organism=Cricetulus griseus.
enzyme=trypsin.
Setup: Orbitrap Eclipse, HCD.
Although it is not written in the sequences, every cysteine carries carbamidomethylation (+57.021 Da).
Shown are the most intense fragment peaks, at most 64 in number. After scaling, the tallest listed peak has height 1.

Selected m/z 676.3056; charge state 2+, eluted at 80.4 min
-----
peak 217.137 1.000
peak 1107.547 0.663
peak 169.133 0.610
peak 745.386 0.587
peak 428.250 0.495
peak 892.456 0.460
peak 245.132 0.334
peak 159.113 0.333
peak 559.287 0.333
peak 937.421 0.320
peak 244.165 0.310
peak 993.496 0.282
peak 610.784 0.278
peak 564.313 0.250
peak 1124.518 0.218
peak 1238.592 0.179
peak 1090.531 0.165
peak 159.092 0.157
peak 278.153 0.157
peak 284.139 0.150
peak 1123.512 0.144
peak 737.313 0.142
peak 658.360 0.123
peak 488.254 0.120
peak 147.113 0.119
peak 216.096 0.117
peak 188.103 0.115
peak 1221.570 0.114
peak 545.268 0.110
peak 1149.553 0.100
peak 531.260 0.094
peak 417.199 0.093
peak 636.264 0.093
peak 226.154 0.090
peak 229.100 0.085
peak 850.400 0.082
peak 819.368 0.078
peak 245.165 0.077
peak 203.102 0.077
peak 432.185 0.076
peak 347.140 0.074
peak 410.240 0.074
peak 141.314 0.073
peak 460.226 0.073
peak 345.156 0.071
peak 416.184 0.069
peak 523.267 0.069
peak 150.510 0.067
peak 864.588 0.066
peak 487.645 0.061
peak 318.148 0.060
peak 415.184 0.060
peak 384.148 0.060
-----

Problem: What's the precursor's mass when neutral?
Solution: 1350.597 Da = 2 × (m/z − 1.00728).

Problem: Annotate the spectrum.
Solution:
147.11: y1 +K
278.15: y2 +M
636.26: y5 +END
737.31: y6 +T
850.40: y7 +I
937.42: y8 +S
1123.51: y9 +W
610.78: y10(2+) +P
229.10: b2 +MP
415.18: b3 +W
159.09: imm. W

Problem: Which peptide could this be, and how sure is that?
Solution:
- MPWSITENDMK [0.99]
Probable co-eluting peptide: IMNTFSVMPSPK/2 at m/z 676.34, with y2 244.17, b2 245.13, y4 428.25, y5 559.29, y6 658.36, y7 745.39, y8 892.46, y10 1107.55, y11 1238.59